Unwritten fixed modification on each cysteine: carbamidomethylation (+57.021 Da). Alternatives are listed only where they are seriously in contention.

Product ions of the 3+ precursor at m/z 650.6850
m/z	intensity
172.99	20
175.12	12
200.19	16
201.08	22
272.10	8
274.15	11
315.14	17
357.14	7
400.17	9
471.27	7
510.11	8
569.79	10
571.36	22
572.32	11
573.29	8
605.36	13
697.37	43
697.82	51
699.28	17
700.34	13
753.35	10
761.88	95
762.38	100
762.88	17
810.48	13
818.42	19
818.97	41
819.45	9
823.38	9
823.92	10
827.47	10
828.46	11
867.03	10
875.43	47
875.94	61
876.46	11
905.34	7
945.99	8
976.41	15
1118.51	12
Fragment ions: none
Ranking: not identified

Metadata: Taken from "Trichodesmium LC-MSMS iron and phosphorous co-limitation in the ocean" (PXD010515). Organism of origin: Trichodesmium erythraeum IMS101. Recorded for this sample: strain: IMS101. Digestion was done with trypsin. Instrument | Orbitrap Fusion. Fragments were measured at unit resolution, so match them within 0.5 m/z.